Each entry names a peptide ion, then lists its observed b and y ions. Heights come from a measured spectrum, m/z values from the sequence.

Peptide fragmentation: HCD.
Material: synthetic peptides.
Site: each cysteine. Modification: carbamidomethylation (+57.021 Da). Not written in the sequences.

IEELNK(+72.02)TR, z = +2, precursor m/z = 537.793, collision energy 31
    (175.119 26) y1
    (243.134 51) b2
    (276.167 41) y2
    (352.208 6) y5^2
    (372.177 20) b3
    (476.283 12) y3
    (485.261 2) b4
    (590.326 31) y4
    (703.410 41) y5
    (832.452 100) y6
    (961.495 44) y7

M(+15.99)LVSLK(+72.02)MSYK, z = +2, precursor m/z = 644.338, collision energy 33
    (147.113 17) y1
    (261.127 45) b2
    (310.176 11) y2
    (360.195 49) b3
    (397.208 20) y3
    (447.227 4) b4
    (528.249 30) y4
    (571.285 3) b9^2
    (728.365 26) y5
    (841.449 17) y6
    (928.481 100) y7
    (1027.549 64) y8
    (1140.633 8) y9

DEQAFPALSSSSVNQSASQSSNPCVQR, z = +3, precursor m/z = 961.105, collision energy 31
    (175.119 37) y1
    (245.077 35) b2
    (303.178 35) y2
    (330.168 39) y5^2
    (373.135 76) b3
    (387.190 6) y6^2
    (444.173 100) b4
    (591.241 51) b5
    (659.329 99) y5
    (688.294 4) b6
    (759.331 4) b7
    (773.372 26) y6
    (860.404 35) y7
    (872.415 4) b8
    (918.419 2) y17^2
    (947.436 35) y8
    (959.447 6) b9
    (1046.479 4) b10
    (1075.495 14) y9
    (1146.038 24) y22^2
    (1162.527 34) y10
    (1219.572 5) y23^2
    (1220.543 2) b12
    (1233.564 12) y11
    (1319.120 1) y25^2
    (1320.596 17) y12
    (1383.641 1) y26^2
    (1433.654 3) b14
    (1448.655 4) y13
    (1562.698 11) y14
    (1661.766 3) y15
    (1748.798 1) y16
    (1922.862 2) y18

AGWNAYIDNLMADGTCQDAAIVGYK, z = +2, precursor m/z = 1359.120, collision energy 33
    (147.113 24) y1
    (310.176 17) y2
    (367.198 100) y3
    (466.266 76) y4
    (579.350 27) y5
    (650.387 20) y6
    (721.424 15) y7
    (836.451 12) y8
    (964.510 9) y9

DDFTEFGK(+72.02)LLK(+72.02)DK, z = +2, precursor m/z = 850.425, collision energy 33
    (147.113 17) y1
    (231.061 28) b2
    (262.140 31) y2
    (378.130 21) b3
    (462.256 77) y3
    (473.284 4) y7^2
    (479.177 15) b4
    (575.340 51) y4
    (608.220 5) b5
    (688.424 48) y5
    (888.540 15) y6
    (945.562 100) y7
    (1012.426 4) b8
    (1092.630 87) y8
    (1221.672 41) y9
    (1322.720 27) y10